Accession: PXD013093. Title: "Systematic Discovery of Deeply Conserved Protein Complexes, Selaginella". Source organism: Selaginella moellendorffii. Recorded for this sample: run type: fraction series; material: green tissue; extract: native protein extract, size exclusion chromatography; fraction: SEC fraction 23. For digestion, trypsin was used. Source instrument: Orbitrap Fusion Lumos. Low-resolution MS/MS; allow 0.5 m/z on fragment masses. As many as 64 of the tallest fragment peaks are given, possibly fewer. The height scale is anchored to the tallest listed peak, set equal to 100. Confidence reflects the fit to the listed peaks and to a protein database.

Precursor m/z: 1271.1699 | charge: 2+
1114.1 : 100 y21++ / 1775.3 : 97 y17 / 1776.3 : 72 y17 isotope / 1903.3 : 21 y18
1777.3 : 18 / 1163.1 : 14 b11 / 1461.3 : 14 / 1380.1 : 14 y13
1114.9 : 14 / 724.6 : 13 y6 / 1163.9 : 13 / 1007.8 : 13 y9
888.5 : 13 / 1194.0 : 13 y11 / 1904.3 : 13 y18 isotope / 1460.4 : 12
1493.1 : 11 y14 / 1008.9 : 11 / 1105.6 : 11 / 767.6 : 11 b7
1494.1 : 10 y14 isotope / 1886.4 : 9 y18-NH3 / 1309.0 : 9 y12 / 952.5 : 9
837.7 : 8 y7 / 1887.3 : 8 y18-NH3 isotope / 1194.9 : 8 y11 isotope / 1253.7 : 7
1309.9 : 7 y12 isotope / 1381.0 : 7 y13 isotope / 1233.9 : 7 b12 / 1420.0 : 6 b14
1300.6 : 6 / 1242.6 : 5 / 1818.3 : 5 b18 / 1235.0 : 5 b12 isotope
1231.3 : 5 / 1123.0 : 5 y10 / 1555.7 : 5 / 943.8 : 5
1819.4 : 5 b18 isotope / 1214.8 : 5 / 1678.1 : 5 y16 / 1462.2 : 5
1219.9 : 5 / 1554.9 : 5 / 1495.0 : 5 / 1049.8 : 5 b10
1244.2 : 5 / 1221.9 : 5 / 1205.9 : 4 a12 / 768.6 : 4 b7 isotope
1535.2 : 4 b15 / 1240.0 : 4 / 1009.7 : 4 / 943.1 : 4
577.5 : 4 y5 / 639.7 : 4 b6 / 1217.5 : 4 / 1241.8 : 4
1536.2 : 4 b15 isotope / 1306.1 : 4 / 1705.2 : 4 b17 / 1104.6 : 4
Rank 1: SEVPIIQPGQLADADGLIFGFPTR
Assignment confidence: near certain
Mods: none
Formula: C116H181N29O35
Monoisotopic mass: 2540.3275 Da
Explained intensity: 72%
Backbone bonds with an ion: 13 of 23
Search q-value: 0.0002
Neutral mass: 2540.325 Da
Order not shown by the fragments: S1-V3, P4-I6, G9-Q10, G16-L17, G20-R24